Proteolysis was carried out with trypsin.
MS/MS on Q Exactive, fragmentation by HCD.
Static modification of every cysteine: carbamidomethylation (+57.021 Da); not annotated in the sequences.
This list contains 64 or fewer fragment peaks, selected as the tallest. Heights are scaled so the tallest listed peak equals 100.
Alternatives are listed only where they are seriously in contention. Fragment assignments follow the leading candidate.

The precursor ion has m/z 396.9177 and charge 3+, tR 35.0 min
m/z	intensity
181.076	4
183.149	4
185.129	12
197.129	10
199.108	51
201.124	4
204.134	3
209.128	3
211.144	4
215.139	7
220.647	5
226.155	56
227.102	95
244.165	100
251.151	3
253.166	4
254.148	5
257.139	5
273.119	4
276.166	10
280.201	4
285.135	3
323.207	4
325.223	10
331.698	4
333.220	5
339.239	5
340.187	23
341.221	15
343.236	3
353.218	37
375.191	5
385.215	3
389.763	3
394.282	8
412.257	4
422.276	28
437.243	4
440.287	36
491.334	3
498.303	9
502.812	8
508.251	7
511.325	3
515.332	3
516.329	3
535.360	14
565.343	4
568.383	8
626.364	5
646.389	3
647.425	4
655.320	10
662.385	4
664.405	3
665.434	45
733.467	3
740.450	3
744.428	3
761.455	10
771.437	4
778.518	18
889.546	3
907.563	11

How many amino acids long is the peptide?
Its length is 11 residues.

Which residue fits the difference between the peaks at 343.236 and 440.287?
The two peaks differ by 97.051; this matches proline (P), residue mass 97.053.

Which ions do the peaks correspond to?
y2: 244.165
y2-18: 226.155
y6: 665.434
y4: 440.287
y4-18: 422.276
int IPE: 340.187
y7: 778.518
b2: 185.129
y8: 907.563
y3-18: 325.223
y9^2: 502.812
y5: 568.383
y4^2: 220.647
y6^2: 333.220
int LPK: 339.239
int PKP: 323.207
int PELP: 437.243
int PELPKP: 662.385
y3: 343.236
y7^2: 389.763
y8-18: 889.546

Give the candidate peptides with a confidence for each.
AIPELPKPVPK (99%)

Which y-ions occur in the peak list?
y2, y3, y4, y5, y6, y7, y8 and y9.

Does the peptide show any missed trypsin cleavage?
No.